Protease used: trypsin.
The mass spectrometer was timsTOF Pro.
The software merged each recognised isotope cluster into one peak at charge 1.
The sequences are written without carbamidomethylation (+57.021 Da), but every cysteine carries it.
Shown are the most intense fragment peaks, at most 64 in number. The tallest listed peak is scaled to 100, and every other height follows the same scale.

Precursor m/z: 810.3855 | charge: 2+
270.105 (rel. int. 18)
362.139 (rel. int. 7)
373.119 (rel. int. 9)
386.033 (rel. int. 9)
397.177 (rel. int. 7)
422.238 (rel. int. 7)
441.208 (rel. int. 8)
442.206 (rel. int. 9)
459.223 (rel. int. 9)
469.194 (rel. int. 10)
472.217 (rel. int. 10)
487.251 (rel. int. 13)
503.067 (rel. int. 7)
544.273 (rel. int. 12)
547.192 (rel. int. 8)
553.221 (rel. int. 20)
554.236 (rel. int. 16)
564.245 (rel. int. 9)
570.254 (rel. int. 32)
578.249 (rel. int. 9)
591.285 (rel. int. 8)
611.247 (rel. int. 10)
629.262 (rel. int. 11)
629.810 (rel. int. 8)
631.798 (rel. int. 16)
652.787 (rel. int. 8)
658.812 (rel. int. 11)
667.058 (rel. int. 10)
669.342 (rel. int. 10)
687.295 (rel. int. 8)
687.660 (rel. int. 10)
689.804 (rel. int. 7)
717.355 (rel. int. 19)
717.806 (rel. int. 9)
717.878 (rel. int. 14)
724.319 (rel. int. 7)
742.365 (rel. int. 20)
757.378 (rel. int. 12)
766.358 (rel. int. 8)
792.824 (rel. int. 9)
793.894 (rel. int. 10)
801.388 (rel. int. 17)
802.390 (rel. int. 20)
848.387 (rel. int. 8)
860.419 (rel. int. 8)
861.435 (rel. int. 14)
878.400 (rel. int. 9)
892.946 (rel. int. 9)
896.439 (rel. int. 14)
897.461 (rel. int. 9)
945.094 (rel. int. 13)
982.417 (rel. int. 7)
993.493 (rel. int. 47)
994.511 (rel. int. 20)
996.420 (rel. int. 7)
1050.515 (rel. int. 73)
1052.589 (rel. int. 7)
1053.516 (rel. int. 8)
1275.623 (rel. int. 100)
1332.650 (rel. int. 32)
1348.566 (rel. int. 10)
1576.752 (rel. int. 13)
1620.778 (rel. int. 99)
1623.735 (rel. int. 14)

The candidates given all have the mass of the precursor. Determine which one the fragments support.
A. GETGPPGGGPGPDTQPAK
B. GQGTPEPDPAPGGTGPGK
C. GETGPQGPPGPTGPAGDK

C
b and y ions matched in the spectrum: 3 for A, 3 for B and 12 for C.

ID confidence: firm, 99%
Peak annotations:
| m/z | ion |
|---|---|
| 487.251 | y5 |
| 544.273 | y6 |
| 742.365 | y8 |
| 896.439 | y10 |
| 993.493 | y11 |
| 1050.515 | y12 |
| 1275.623 | y14 |
| 1332.650 | y15 |
| 717.355 | y16++ |
| 570.254 | b6 |
| 724.319 | b8 |
| 878.400 | b10 |
| 629.810 | y14-NH3++ |
| 270.105 | b3-H2O |
| 553.221 | b6-NH3 |
| 801.388 | parent-H2O++ |